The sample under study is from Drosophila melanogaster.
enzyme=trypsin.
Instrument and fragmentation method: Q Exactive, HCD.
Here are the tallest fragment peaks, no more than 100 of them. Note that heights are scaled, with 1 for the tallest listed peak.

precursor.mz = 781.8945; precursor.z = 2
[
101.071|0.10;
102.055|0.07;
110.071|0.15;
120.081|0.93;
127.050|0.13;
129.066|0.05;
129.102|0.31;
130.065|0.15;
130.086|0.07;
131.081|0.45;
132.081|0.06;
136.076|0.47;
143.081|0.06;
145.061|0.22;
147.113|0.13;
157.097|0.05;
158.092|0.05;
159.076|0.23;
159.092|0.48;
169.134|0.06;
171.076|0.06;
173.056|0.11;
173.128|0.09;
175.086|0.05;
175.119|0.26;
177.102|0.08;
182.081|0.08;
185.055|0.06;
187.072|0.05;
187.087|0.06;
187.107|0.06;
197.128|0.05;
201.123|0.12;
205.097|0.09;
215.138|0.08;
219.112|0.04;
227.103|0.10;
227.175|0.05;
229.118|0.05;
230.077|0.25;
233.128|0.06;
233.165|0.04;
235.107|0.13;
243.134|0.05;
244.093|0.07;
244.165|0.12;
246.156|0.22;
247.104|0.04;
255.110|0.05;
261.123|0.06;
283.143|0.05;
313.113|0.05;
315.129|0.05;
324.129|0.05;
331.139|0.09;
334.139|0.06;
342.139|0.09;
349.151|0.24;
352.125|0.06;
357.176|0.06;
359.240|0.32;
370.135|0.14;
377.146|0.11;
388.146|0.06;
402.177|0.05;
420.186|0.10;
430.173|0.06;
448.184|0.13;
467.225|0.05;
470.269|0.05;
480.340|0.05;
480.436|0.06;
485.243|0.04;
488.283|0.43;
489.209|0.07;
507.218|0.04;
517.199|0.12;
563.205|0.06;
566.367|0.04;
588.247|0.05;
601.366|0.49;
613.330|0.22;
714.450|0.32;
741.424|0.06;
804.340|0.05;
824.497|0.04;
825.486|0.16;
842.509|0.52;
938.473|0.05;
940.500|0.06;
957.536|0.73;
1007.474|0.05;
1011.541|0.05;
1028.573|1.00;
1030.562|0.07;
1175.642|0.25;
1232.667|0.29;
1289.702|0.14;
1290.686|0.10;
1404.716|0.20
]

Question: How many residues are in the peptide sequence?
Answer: It has 15 residues.

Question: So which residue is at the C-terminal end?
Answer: Arginine, symbol R.

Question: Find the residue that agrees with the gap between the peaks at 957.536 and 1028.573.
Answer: The peaks are 71.037 apart, matching alanine (A) with residue mass 71.037.

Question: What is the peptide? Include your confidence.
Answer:
#1 SAN(deam)GGFADQLLELAR	98%

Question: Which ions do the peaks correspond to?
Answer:
101.07 Imm-Q
102.06 Imm-E
120.08 Imm-F
131.08 a2
145.06 N(deam)G-CO internal
158.09 y1-NH3
159.08 b2
173.06 N(deam)G internal
175.12 y1
177.10 GF-CO internal
187.07 AN(deam) internal
205.10 GF internal
215.14 LE-CO internal
219.11 FA internal
227.18 LL internal
230.08 N(deam)GG internal
243.13 LE internal
244.09 DQ internal
246.16 y2
313.11 b4-H2O
315.13 ADQ internal
334.14 FAD internal
357.18 DQL internal
359.24 y3
370.14 b5-H2O
377.15 N(deam)GGF internal
388.15 b5
470.27 y4-H2O
488.28 y4
517.20 b6-H2O
588.25 b7-H2O
601.37 y5
714.45 y6
824.50 y7-H2O
825.49 y7-NH3
842.51 y7
957.54 y8
1011.54 y9-NH3
1028.57 y9
1175.64 y10
1232.67 y11
1404.72 y13